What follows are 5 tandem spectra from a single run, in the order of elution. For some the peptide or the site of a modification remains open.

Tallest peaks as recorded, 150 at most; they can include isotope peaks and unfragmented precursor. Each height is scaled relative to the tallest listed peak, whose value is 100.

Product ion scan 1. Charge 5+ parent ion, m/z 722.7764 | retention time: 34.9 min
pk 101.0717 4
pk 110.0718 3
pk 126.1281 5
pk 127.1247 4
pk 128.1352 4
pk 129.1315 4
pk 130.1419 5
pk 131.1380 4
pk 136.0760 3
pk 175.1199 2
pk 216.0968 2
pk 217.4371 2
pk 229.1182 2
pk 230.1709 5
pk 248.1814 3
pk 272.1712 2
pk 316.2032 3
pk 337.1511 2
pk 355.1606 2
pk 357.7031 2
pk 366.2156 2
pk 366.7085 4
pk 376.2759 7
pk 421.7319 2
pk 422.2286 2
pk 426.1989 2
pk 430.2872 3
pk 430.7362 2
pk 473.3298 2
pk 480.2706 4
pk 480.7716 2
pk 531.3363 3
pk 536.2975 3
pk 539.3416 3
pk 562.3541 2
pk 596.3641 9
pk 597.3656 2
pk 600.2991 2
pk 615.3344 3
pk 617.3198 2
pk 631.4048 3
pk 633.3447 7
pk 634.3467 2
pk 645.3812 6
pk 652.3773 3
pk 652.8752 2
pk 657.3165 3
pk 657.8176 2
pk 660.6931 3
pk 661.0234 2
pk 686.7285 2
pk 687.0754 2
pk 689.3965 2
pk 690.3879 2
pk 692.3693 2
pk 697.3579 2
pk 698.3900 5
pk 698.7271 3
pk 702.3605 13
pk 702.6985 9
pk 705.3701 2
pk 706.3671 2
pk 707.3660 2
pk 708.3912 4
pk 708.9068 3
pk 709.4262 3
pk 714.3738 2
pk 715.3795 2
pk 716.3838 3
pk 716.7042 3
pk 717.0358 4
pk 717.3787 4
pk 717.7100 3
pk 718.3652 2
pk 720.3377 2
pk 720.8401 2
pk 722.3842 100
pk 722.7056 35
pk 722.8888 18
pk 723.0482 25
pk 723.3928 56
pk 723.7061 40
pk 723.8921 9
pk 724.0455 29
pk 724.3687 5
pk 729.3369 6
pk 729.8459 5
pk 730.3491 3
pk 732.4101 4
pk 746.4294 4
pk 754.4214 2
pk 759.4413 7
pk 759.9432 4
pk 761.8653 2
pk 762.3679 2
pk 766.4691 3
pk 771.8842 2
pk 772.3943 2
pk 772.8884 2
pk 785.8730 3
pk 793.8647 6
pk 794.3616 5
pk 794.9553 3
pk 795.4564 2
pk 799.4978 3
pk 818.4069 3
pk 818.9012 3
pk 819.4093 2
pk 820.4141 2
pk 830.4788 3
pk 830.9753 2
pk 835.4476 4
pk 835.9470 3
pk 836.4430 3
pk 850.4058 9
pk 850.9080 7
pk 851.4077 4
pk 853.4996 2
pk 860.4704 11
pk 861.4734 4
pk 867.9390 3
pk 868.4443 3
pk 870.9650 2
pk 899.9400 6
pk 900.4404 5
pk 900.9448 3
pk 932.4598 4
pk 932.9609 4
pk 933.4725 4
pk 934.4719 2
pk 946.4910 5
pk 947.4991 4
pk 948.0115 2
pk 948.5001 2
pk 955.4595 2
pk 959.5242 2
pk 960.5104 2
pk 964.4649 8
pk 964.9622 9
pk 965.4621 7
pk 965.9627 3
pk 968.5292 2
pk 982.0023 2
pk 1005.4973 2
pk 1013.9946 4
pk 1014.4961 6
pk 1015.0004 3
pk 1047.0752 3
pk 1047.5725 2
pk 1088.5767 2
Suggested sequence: (+229.16)-NTSTINN(+0.98)GTQQQAQSM(+15.99)AATIK(+229.16)PGDDWK(+229.16)
ID confidence: likely, 70%
Not ruled out: (+229.16)-NTSTINNGTQ(+0.98)QQAQSM(+15.99)AATIK(+229.16)PGDDWK(+229.16) [long shot, 5%]; something unlisted [long shot, 25%]
Measured neutral mass: 3608.846 Da
Assigned peaks (first sequence): 101.0717: Q immonium | 126.1281: reporter | 127.1247: reporter | 128.1352: reporter | 129.1315: reporter | 130.1419: reporter | 131.1380: reporter | 230.1709: tag ion | 376.2759: y1 | 562.3541: y2 | 615.3344: b4-H2O | 633.3447: b4 | 634.3467: b4 iso1 | 652.3773: y7(2+) | 652.8752: y7(2+) iso1 | 698.3900: y15(3+) | 698.7271: y15(3+) iso1 | 708.9068: y8(2+) | 746.4294: b5 | 759.4413: y9(2+) | 759.9432: y9(2+) iso1 | 794.9553: y10(2+) | 795.4564: y10(2+) iso1 | 830.4788: y11(2+) | 830.9753: y11(2+) iso1 | 860.4704: b6 | 861.4734: b6 iso1 | 946.4910: y6 | 947.4991: y6 iso1 | 948.5001: y6 iso2 | 1047.0752: y15(2+) | 1047.5725: y15(2+) iso1

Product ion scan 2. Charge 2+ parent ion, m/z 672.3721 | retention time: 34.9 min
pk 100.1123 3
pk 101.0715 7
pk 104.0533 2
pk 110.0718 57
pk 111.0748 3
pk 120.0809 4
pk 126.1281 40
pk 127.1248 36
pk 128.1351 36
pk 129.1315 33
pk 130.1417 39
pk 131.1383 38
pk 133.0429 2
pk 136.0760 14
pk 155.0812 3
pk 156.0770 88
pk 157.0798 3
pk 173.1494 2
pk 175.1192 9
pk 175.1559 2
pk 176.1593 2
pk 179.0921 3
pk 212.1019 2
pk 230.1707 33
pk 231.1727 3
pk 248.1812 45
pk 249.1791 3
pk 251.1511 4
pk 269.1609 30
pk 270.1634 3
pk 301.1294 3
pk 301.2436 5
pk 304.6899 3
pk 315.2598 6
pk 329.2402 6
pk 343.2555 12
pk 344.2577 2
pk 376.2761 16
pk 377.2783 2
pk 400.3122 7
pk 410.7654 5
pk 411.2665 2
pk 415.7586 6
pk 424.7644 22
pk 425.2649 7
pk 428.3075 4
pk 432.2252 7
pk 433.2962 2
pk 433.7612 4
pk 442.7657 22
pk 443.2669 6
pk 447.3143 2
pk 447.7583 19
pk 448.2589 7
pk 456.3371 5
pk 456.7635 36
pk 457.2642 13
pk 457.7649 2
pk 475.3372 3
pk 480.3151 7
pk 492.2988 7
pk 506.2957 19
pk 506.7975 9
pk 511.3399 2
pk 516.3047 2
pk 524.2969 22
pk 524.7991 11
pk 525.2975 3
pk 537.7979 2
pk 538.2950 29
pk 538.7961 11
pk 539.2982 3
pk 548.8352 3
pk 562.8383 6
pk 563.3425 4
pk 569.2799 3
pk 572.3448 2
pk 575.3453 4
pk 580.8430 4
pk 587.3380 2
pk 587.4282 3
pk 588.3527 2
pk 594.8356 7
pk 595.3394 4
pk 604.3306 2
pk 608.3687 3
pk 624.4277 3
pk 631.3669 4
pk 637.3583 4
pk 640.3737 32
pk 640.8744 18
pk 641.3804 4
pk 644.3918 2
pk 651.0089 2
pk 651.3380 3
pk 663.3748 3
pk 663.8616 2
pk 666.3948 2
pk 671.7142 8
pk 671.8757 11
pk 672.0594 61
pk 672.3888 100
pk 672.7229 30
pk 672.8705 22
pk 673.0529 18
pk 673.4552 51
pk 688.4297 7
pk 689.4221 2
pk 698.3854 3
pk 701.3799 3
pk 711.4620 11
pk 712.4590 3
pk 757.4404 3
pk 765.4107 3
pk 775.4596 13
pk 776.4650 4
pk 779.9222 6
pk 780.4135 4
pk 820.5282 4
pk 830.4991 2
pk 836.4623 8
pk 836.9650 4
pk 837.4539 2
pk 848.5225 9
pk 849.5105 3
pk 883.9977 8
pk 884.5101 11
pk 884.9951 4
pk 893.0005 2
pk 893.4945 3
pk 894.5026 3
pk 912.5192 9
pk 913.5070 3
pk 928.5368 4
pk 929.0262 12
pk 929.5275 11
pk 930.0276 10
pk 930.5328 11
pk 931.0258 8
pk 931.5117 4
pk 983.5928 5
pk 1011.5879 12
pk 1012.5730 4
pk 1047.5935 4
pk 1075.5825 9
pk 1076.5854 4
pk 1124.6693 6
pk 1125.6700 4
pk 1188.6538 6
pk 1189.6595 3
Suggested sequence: (+229.16)-VVM(+15.99)LSHYIH
ID confidence: near certain, 99%
Modified residues: a TMT 6/10/11-plex tag on the N-terminus and oxidation on M3
Calculated mass: 1342.7270 Da
Matched intensity: 49%
Cleavages seen: 8 of 8
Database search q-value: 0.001
Measured neutral mass: 1342.730 Da
Assigned peaks: 104.0533: M immonium | 110.0718: H immonium | 111.0748: H immonium iso1 | 126.1281: reporter | 127.1248: reporter | 128.1351: reporter | 129.1315: reporter | 130.1417: reporter | 131.1383: reporter | 136.0760: Y immonium | 156.0770: y1 | 157.0798: y1 iso1 | 230.1707: tag ion | 231.1727: tag ion iso1 | 251.1511: y2-H2O | 269.1609: y2 | 270.1634: y2 iso1 | 301.1294: int HY | 301.2436: a1 | 329.2402: b1 | 400.3122: a2 | 428.3075: b2 | 432.2252: y3 | 447.7583: b6-H2O(2+) | 448.2589: b6-H2O(2+) iso1 | 456.7635: b6(2+) | 457.2642: b6(2+) iso1 | 457.7649: b6(2+) iso2 | 538.2950: b7(2+) | 538.7961: b7(2+) iso1 | 539.2982: b7(2+) iso2 | 569.2799: y4 | 575.3453: b3 | 594.8356: b8(2+) | 595.3394: b8(2+) iso1 | 624.4277: b4-CH4SO | 640.3737: prec-CH4SO(2+) | 640.8744: prec-CH4SO(2+) iso1 | 641.3804: prec-CH4SO(2+) iso2 | 663.8616: prec-NH3(2+) | 688.4297: b4 | 711.4620: b5-CH4SO | 712.4590: b5-CH4SO iso1 | 775.4596: b5 | 776.4650: b5 iso1 | 848.5225: b6-CH4SO | 912.5192: b6 | 1011.5879: b7-CH4SO | 1047.5935: a7 | 1075.5825: b7 | 1076.5854: b7 iso1 | 1124.6693: b8-CH4SO | 1125.6700: b8-CH4SO iso1

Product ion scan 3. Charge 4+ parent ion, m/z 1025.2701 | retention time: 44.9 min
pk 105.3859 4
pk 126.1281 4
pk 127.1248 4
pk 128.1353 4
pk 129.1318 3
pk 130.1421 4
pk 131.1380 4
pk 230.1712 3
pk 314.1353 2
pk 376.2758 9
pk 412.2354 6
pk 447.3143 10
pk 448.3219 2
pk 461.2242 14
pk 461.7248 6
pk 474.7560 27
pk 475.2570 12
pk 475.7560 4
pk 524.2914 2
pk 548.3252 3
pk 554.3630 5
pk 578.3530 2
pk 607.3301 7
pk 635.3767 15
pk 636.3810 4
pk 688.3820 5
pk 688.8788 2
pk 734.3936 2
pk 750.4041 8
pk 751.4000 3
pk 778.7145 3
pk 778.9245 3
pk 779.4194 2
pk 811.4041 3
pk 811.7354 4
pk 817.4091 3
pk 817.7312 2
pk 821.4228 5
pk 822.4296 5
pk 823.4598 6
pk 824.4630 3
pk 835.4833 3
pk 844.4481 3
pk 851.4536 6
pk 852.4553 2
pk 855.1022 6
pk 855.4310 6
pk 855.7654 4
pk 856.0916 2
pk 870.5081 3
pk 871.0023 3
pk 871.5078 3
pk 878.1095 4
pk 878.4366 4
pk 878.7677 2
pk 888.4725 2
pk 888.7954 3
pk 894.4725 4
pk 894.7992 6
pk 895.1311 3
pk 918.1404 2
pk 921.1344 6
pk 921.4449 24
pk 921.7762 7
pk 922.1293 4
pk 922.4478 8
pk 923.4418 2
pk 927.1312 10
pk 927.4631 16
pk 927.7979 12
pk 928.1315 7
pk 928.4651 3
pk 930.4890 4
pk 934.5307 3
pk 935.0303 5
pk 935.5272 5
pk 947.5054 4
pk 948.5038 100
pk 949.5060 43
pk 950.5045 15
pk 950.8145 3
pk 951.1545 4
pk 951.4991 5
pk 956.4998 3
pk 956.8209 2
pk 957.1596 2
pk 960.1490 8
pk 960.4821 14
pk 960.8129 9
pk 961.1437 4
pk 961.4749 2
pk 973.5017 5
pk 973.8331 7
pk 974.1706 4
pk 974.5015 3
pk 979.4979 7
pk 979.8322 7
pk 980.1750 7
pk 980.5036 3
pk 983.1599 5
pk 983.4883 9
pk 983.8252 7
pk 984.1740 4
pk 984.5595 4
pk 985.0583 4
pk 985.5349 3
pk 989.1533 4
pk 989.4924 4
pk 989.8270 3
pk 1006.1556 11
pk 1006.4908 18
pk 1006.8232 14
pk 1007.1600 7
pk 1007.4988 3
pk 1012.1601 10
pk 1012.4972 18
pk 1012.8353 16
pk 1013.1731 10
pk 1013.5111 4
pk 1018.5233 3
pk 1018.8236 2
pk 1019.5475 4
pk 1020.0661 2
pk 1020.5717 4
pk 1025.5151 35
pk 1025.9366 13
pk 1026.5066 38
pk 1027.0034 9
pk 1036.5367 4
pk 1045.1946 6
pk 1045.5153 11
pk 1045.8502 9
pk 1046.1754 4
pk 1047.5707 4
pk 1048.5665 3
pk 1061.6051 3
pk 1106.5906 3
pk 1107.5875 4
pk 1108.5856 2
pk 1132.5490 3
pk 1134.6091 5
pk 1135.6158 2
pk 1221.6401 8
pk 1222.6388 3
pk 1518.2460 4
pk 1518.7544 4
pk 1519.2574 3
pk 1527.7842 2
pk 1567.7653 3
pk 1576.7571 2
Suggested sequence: (+229.16)-RVS(+79.97)GPDPK(+229.16)PGSNC(+57.02)SSAQSVLSEVSSVPTNGMAK(+229.16)
ID confidence: very likely, 95%
Modified residues: a TMT 6/10/11-plex tag on the N-terminus, phosphorylation on S3, a TMT 6/10/11-plex tag on K8, carbamidomethylation on C13 and a TMT 6/10/11-plex tag on K33
Calculated mass: 4097.0531 Da
Matched intensity: 28%
Cleavages seen: 13 of 32
Measured neutral mass: 4097.051 Da
Assigned peaks: 126.1281: reporter | 127.1248: reporter | 128.1353: reporter | 129.1318: reporter | 130.1421: reporter | 131.1380: reporter | 230.1712: tag ion | 376.2758: y1 | 412.2354: b6-H3PO4(2+) | 447.3143: y2 | 448.3219: y2 iso1 | 461.2242: b6(2+) | 461.7248: b6(2+) iso1 | 554.3630: b3-H3PO4 | 578.3530: y3 | 635.3767: y4 | 636.3810: y4 iso1 | 688.3820: b8(2+) | 688.8788: b8(2+) iso1 | 817.4091: b19(3+) | 823.4598: b6-H3PO4 | 824.4630: b6-H3PO4 iso1 | 855.1022: b20(3+) | 855.4310: b20(3+) iso1 | 855.7654: b20(3+) iso2 | 921.4449: b6 | 922.4478: b6 iso1 | 927.1312: b22(3+) | 927.4631: b22(3+) iso1 | 927.7979: b22(3+) iso2 | 928.1315: b22(3+) iso3 | 930.4890: y7-NH3 | 947.5054: y7 | 960.1490: b23(3+) | 960.4821: b23(3+) iso1 | 960.8129: b23(3+) iso2 | 961.1437: b23(3+) iso3 | 973.5017: y17-NH3(2+) | 989.1533: b24(3+) | 989.4924: b24(3+) iso1 | 989.8270: b24(3+) iso2 | 1019.5475: b16-H3PO4(2+) | 1132.5490: b17(2+) | 1518.2460: b25-NH3(2+) | 1518.7544: b25-NH3(2+) iso1 | 1519.2574: b25-NH3(2+) iso2 | 1567.7653: b26-NH3(2+)

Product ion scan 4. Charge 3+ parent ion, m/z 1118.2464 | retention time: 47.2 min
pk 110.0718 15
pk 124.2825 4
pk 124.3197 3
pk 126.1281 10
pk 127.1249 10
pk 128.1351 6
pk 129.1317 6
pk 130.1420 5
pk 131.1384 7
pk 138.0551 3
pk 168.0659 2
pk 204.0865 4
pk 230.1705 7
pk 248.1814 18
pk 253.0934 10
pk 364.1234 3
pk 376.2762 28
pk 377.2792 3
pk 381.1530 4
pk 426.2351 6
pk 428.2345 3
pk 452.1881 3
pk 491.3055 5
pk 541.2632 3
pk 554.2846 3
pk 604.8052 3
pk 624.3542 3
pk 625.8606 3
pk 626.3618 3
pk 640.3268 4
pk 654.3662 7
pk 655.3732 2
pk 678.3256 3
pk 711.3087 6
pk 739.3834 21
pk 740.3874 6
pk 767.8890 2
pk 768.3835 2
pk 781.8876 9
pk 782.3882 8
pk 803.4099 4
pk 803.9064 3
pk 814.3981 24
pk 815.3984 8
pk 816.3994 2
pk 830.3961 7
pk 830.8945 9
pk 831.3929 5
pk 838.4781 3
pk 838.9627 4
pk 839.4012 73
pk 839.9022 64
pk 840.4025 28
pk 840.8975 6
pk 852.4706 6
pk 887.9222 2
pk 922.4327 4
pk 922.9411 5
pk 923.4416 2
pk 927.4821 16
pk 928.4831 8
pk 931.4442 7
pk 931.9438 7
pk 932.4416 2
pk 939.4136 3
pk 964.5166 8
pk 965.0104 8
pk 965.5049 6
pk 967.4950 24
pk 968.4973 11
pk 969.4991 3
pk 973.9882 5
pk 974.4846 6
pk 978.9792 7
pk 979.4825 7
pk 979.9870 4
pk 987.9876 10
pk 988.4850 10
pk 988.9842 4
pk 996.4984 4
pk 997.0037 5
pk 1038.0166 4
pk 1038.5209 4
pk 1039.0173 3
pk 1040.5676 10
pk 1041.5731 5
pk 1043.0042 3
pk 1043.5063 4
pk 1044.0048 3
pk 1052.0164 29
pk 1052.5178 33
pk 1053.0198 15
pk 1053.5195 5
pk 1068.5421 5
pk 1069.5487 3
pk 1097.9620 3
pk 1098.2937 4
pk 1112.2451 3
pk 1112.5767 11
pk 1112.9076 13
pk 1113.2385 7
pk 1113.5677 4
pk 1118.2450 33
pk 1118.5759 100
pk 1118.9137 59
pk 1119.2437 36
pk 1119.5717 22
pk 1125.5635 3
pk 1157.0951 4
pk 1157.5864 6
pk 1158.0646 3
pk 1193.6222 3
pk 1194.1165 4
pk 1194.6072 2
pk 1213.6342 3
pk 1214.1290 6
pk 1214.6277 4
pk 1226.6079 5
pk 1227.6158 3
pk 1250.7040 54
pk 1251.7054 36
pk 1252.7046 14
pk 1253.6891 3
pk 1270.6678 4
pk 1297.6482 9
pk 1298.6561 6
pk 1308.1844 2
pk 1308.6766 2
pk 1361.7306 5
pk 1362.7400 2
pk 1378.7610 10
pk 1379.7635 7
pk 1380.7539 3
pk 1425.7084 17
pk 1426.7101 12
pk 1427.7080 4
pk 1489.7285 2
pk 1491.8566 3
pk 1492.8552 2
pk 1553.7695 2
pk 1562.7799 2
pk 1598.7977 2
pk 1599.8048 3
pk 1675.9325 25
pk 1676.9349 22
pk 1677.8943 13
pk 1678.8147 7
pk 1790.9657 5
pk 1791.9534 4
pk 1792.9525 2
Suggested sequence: (+229.16)-Q(-17.03)SPVDIDTGTAQHDPSLQPLLIC(+57.02)YDK(+229.16)
ID confidence: likely, 70%
Not ruled out: something unlisted [long shot, 30%]
Measured neutral mass: 3351.717 Da
Assigned peaks: 110.0718: H immonium | 126.1281: reporter | 127.1249: reporter | 128.1351: reporter | 129.1317: reporter | 130.1420: reporter | 131.1384: reporter | 230.1705: tag ion | 253.0934: int HD | 376.2762: y1 | 377.2792: y1 iso1 | 381.1530: int QHD | 426.2351: int PSLQ | 428.2345: b2 | 452.1881: int AQHD | 491.3055: y2 | 624.3542: b4 | 625.8606: y8(2+) | 626.3618: y8(2+) iso1 | 654.3662: y3 | 655.3732: y3 iso1 | 739.3834: b5 | 740.3874: b5 iso1 | 781.8876: b13(2+) | 782.3882: b13(2+) iso1 | 814.3981: y4 | 815.3984: y4 iso1 | 816.3994: y4 iso2 | 830.3961: b14-H2O(2+) | 830.8945: b14-NH3(2+) | 831.3929: b14-NH3(2+) iso1 | 838.4781: y12(2+) | 839.4012: b14(2+) | 839.9022: b14(2+) iso1 | 840.4025: b14(2+) iso2 | 840.8975: b14(2+) iso3 | 852.4706: b6 | 887.9222: b15(2+) | 922.4327: b16-H2O(2+) | 922.9411: b16-H2O(2+) iso1 | 923.4416: b16-H2O(2+) iso2 | 927.4821: y5 | 928.4831: y5 iso1 | 931.4442: b16(2+) | 931.9438: b16(2+) iso1 | 932.4416: b16(2+) iso2 | 964.5166: y14(2+) | 965.0104: y14(2+) iso1 | 965.5049: y14(2+) iso2 | 967.4950: b7 | 968.4973: b7 iso1 | 969.4991: b7 iso2 | 978.9792: b17-H2O(2+) | 979.4825: b17-H2O(2+) iso1 | 979.9870: b17-H2O(2+) iso2 | 987.9876: b17(2+) | 988.4850: b17(2+) iso1 | 988.9842: b17(2+) iso2 | 1040.5676: y6 | 1041.5731: y6 iso1 | 1043.0042: b18-H2O(2+) | 1043.5063: b18-H2O(2+) iso1 | 1044.0048: b18-H2O(2+) iso2 | 1052.0164: b18(2+) | 1052.5178: b18(2+) iso1 | 1053.0198: b18(2+) iso2 | 1053.5195: b18(2+) iso3 | 1068.5421: b8 | 1069.5487: b8 iso1 | 1112.2451: prec-H2O(3+) | 1112.5767: prec-NH3(3+) | 1112.9076: prec-NH3(3+) iso1 | 1113.2385: prec-NH3(3+) iso2 | 1113.5677: prec-NH3(3+) iso3 | 1118.2450: prec(3+) | 1118.5759: prec(3+) iso1 | 1118.9137: prec(3+) iso2 | 1119.2437: prec(3+) iso3 | 1125.5635: b9 | 1157.0951: b20(2+) | 1193.6222: y19(2+) | 1194.1165: y19(2+) iso1 | 1213.6342: b21(2+) | 1214.1290: b21(2+) iso1 | 1214.6277: b21(2+) iso2 | 1226.6079: b10 | 1227.6158: b10 iso1 | 1250.7040: y8 | 1251.7054: y8 iso1 | 1252.7046: y8 iso2 | 1297.6482: b11 | 1298.6561: b11 iso1 | 1361.7306: y9-NH3 | 1362.7400: y9-NH3 iso1 | 1378.7610: y9 | 1379.7635: y9 iso1 | 1425.7084: b12 | 1426.7101: b12 iso1 | 1427.7080: b12 iso2 | 1491.8566: y10 | 1492.8552: y10 iso1 | 1562.7799: b13 | 1675.9325: y12 | 1676.9349: y12 iso1 | 1790.9657: y13

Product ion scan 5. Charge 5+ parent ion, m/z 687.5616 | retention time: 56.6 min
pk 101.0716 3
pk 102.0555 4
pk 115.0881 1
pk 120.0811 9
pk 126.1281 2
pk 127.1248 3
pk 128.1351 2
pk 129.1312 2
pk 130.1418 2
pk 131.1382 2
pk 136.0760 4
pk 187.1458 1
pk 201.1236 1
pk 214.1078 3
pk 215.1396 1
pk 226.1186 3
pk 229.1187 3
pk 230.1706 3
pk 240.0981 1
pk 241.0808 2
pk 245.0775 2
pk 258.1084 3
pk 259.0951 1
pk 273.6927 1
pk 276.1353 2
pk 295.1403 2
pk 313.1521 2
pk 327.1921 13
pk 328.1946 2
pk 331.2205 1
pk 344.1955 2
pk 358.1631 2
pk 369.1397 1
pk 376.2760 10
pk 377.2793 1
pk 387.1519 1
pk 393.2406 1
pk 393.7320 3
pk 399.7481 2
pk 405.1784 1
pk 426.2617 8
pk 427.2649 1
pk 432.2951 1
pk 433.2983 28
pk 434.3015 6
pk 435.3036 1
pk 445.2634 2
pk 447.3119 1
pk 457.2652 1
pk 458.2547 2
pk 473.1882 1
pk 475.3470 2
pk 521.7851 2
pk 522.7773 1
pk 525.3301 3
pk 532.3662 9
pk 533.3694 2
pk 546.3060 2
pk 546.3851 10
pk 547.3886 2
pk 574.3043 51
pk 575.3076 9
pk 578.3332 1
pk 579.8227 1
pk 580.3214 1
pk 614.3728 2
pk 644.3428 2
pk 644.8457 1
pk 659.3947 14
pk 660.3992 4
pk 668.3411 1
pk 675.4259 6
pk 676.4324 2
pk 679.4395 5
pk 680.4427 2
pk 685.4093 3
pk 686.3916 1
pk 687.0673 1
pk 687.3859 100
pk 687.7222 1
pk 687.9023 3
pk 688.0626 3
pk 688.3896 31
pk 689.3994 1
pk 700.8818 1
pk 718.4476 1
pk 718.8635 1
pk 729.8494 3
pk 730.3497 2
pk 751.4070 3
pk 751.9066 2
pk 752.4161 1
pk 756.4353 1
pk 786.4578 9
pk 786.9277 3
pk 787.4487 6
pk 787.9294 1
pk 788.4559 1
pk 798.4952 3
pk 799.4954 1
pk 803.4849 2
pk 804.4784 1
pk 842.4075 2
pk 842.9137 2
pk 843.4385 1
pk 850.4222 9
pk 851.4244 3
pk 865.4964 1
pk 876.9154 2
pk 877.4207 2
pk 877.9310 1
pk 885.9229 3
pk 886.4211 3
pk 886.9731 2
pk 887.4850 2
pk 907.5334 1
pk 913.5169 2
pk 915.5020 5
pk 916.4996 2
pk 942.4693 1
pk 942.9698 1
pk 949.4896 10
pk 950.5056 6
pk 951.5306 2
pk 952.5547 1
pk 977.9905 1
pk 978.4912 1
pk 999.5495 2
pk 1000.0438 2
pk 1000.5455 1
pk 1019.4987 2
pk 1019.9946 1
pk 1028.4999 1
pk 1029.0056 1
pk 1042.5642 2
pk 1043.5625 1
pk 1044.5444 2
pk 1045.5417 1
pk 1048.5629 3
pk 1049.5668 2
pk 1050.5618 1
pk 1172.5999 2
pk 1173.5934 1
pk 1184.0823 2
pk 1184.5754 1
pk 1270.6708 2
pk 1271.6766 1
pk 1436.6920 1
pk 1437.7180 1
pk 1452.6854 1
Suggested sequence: (+229.16)-TNEIVEEQYTPQSLATLESVFQELGK(+229.16), carrying a sodium ion in place of a proton (+21.982 Da) at an undetermined site
ID confidence: very likely, 90%
Measured neutral mass: 3432.772 Da
Assigned peaks: 101.0716: Q immonium | 102.0555: E immonium | 120.0811: F immonium | 126.1281: reporter | 127.1248: reporter | 128.1351: reporter | 129.1312: reporter | 130.1418: reporter | 131.1382: reporter | 136.0760: Y immonium | 187.1458: int TL-CO | 201.1236: int SL | 215.1396: int TL | 226.1186: int PQ | 229.1187: int VE | 230.1706: tag ion | 240.0981: int EQ-H2O | 241.0808: int EE-H2O | 258.1084: int EQ | 259.0951: int EE | 273.6927: y3(2+) | 276.1353: int FQ | 295.1403: int PQS-H2O | 313.1521: int PQS | 331.2205: b1 | 358.1631: int VEE | 369.1397: int EEQ-H2O | 376.2760: y1 | 377.2793: y1 iso1 | 387.1519: int EEQ | 393.2406: y5-H2O(2+) | 393.7320: y5-NH3(2+) | 405.1784: int FQE | 433.2983: y2 | 434.3015: y2 iso1 | 435.3036: y2 iso2 | 445.2634: b2 | 546.3060: a3 | 546.3851: y3 | 547.3886: y3 iso1 | 574.3043: b3 | 575.3076: b3 iso1 | 644.3428: y9(2+) | 644.8457: y9(2+) iso1 | 675.4259: y4 | 676.4324: y4 iso1 | 700.8818: y10(2+) | 751.4070: y11(2+) | 751.9066: y11(2+) iso1 | 786.4578: b5 | 786.9277: y12(2+) | 803.4849: y5 | 915.5020: b6 | 916.4996: b6 iso1 | 999.5495: y16(2+) | 1000.0438: y16(2+) iso1 | 1000.5455: y16(2+) iso2 | 1044.5444: b7 | 1045.5417: b7 iso1 | 1172.5999: b8 | 1173.5934: b8 iso1

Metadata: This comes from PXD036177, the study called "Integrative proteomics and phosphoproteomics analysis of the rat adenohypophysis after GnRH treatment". Organism of origin: Rattus norvegicus. Experimental condition: material: adenohypophysis; multiplexed conditions: negative control and GnRH (gonadorelin) treated. Proteins were proteolysed with trypsin. Spectra from Q Exactive HF, fragmentation method HCD.